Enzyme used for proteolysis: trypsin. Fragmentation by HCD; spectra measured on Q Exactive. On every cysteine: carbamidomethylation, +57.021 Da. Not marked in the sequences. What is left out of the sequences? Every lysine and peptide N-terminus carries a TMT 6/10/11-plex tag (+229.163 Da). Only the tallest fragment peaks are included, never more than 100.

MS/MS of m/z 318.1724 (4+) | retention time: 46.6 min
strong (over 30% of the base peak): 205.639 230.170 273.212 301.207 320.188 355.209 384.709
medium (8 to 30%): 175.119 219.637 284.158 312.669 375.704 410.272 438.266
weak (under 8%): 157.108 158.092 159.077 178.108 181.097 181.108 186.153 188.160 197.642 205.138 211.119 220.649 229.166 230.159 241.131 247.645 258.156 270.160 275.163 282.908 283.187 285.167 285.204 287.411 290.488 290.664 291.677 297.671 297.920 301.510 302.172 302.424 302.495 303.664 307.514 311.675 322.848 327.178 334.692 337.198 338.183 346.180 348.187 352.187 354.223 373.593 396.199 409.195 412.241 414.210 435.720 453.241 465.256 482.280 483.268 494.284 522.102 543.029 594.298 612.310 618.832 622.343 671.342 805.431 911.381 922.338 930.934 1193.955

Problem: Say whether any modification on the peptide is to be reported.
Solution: Modified: yes (oxidation on M8).

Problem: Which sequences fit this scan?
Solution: AHEGARPM(+15.99)R, almost certain

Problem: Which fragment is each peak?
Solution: {"175.119": "y1", "352.187": "y6++", "301.207": "b1", "438.266": "b2", "219.637": "b2++", "284.158": "b3++", "312.669": "b4++", "348.187": "b5++", "157.108": "y1-H2O", "158.092": "y1-NH3", "258.156": "y2-CH4SO", "355.209": "y3-CH4SO", "320.188": "y6-CH4SO++", "303.664": "b4-H2O++", "273.212": "a1", "410.272": "a2", "302.172": "prec-CH4SO++++", "285.167": "int(GAR)", "414.210": "int(EGAR)", "230.170": "intact tag", "302.424": "prec-CH4SO++++ M+1"}

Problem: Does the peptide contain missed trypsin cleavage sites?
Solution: Zero missed sites.